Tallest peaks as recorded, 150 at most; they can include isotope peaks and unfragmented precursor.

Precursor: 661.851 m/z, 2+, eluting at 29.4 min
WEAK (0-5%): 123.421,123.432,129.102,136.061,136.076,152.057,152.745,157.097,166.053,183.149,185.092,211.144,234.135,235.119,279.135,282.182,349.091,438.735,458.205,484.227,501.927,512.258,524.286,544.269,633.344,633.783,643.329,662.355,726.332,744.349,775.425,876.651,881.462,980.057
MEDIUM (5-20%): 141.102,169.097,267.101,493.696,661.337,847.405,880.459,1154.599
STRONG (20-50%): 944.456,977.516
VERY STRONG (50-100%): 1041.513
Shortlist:
1) APIPPPRGNGVTM[Oxidation], high, 99%
Intensity explained: 77%
Protein match: Myelin-associated neurite-outgrowth inhibitor (FAM168B, A1KXE4)
Residues: 134-146
Order not shown by the fragments: A1-P2, P6-V11
Peak identities: y1 at 166.053, y2 at 267.101, y8 at 847.405, y9 at 944.456, y10 at 1041.513, y11 at 1154.599, b2 at 169.097, b3 at 282.182, y9-CH4SO at 880.459, y10-CH4SO at 977.516, y10-H2O^2+ at 512.258, a2 at 141.102, int(GV-CO) at 129.102, int(GV) at 157.097, int(PI-CO) at 183.149, int(PI) at 211.144, y9-CH4SO 13C at 881.462

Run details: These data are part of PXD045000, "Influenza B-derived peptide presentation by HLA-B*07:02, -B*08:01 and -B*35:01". The sample is from Homo sapiens. Conditions of this sample: strain: C1R.B*35:01; material: B-lymphoblastoid cells; genotype: transfected with HLA-B*35:01; treatment: uninfected; extract: HLA class I peptides immunopurified with W6/32 antibody; fraction: pool 2. The peptides were not produced by a protease digestion step. Spectrometer: Q Exactive.